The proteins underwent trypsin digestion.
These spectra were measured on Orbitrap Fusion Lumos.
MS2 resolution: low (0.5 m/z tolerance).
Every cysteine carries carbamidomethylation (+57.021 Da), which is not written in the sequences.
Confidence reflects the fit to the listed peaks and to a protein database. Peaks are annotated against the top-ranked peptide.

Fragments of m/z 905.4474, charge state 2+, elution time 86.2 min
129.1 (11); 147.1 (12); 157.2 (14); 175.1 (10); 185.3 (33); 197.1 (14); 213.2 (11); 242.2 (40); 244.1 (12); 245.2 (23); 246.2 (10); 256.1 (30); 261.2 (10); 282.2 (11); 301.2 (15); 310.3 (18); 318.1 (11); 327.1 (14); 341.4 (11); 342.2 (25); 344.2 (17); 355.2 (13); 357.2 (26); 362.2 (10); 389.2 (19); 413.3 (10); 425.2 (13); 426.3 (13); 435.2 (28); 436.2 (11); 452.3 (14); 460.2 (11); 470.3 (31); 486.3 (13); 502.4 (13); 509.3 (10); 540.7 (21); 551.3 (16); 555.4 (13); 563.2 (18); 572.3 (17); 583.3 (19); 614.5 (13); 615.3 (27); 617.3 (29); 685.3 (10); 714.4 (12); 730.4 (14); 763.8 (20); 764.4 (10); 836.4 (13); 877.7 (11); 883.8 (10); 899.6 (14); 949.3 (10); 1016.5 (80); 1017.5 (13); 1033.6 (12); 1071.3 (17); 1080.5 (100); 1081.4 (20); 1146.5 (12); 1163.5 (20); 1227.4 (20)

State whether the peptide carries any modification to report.
Yes. To be listed: oxidation on M9.

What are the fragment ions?
175.1 y1+, 435.2 y3+, 563.2 y4+, 836.4 y7+, 1080.5 y9+, 540.7 y9++, 1227.4 y10+, 614.5 y10++, 129.1 b2+, 242.2 b3+, 355.2 b4+, 470.3 b5+, 583.3 b6+, 730.4 b7+, 157.2 y1-H2O+, 452.3 b5-H2O+, 555.4 a6+, 436.2 y3+ isotope, 1081.4 y9+ isotope

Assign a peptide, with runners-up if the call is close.
GALLDLFPM(ox)GSEQPYR (99%)

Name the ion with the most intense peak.
Peak m/z 1080.5 -> y9+: the last 9 residues (PMGSEQPYR), charge 1+.